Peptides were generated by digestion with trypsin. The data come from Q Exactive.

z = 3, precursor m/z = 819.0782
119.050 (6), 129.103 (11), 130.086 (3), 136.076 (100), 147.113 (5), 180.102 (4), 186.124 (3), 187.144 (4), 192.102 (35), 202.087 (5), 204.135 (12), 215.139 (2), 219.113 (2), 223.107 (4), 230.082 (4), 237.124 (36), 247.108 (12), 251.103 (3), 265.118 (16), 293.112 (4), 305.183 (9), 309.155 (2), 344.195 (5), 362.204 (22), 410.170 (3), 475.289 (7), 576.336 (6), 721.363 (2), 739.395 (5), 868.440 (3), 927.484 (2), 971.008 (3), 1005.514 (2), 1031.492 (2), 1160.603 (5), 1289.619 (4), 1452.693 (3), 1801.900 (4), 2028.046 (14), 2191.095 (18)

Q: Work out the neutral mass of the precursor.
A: Subtract 1.00728 from the m/z and multiply the result by 3: 2454.213 Da.

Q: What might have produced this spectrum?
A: YTYSSLNRPQTLYEYTIGTGK, 99%

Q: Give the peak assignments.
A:
y1 147.113
y2 204.135
y3 305.183
y4 362.204
y5 475.289
y6 576.336
y7 739.395
y8 868.440
y9 1031.492
y16++ 927.484
y17++ 971.008
y18 2028.046
y19 2191.095
b2 265.118
y1-H2O 129.103
y1-NH3 130.086
y2-H2O 186.124
y4-H2O 344.195
y18-H2O++ 1005.514
b2-H2O 247.108
b3-H2O 410.170
a2 237.124
int. TL-CO 187.144
int. TL 215.139
int. YS-CO 223.107
int. YS 251.103
int. YE 293.112
Imm-Y 136.076

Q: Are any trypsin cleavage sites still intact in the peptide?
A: None were missed.

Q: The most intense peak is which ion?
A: m/z 136.076 corresponds to Imm-Y, i.e. the immonium ion of tyrosine.